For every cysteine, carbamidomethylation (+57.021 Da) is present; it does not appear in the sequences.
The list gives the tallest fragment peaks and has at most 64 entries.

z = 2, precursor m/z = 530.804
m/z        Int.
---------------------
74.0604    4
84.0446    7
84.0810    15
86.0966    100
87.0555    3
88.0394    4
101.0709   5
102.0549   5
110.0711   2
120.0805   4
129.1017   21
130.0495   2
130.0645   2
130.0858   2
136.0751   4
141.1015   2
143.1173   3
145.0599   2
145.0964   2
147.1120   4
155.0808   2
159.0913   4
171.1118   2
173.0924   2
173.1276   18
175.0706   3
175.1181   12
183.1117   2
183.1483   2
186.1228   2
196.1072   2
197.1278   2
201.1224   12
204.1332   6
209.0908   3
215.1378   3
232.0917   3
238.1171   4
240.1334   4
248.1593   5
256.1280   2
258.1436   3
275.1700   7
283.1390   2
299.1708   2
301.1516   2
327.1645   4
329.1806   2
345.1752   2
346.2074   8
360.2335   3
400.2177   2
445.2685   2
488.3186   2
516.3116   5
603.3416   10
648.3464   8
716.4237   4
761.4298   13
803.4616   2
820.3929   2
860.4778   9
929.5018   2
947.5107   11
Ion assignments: 147.1120: y1, 204.1332: y2, 275.1700: y3, 346.2074: y4, 516.3116: y6, 603.3416: y7, 716.4237: y8, 803.4616: y9, 860.4778: y10, 947.5107: y11, 201.1224: b2, 258.1436: b3, 345.1752: b4, 129.1017: y1-H2O, 130.0858: y1-NH3, 186.1228: y2-H2O, 329.1806: y4-NH3, 929.5018: y11-H2O, 183.1117: b2-H2O, 240.1334: b3-H2O, 327.1645: b4-H2O, 173.1276: a2, 143.1173: int(GL-CO), 145.0599: int(SG), 171.1118: int(GL), 232.0917: int(SGS), 84.0810: K-NH3 immonium, 86.0966: L/I immonium
Matches:
#1 ISGSLSGLAAGK | 99%
Theoretical neutral mass: 1059.5924 Da
Intensity explained: 68%
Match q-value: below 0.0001
Organism: Phaeodactylum tricornutum

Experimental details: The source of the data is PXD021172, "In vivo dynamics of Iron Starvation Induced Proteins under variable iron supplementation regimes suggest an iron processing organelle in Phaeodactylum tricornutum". Sample source (organism): Phaeodactylum tricornutum. Cells grown in Mf medium, then 3 days iron-deficient ± 1 µM Ga(III)-DFCH; sonication with digitonin, acetone precipitation, trypsin digestion, ZipTip desalting; nanoLC C18 50 cm, 2 h gradient, Q Exactive Plus, HCD Top20 DDA. The protease here was trypsin. Acquisition instrument: Q Exactive Plus.